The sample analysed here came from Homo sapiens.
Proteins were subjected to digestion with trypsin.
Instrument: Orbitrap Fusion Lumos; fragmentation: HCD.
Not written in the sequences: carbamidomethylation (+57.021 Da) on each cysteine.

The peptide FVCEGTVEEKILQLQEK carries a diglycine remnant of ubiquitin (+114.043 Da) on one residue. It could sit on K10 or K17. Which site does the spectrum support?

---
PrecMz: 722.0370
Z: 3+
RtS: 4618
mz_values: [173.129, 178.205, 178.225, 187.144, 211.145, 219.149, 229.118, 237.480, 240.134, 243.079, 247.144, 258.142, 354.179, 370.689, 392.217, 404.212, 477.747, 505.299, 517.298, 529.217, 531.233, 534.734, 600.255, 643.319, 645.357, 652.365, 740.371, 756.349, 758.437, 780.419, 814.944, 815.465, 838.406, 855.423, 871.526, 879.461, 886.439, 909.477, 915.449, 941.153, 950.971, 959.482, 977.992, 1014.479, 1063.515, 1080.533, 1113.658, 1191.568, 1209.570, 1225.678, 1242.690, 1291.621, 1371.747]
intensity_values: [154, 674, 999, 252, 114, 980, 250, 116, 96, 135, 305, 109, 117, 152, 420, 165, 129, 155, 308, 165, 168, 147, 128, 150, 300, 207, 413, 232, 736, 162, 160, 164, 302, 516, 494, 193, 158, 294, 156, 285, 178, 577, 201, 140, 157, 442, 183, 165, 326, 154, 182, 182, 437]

Judged by y4 at 517.298, y6 at 758.437 and y7 at 871.526, the fit is to K10 and not to K17. The modification resides on K10; written in full, FVCEGTVEEK[GG]ILQLQEK.

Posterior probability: 99%
Annotated peaks:
| m/z | ion |
|---|---|
| 219.15 | a2 |
| 247.14 | b2 |
| 258.14 | y2-H2O |
| 404.21 | y3 |
| 517.30 | y4 |
| 645.36 | y5 |
| 758.44 | y6 |
| 814.94 | y13 2+ |
| 871.53 | y7 |
| 879.46 | y14 2+ |
| 950.97 | y15-NH3 2+ |
| 959.48 | y15 2+ |
| 1113.66 | y8 |
| 1225.68 | y9-NH3 |
| 1242.69 | y9 |
| 1371.75 | y10 |
Likely co-fragmented peptide: LGEDNINVVEGNEQFISASK [z=3] - y5 505.30, y6 652.37, b7 756.35, y7 780.42, b8 855.42, y10 1080.53, y11 1209.57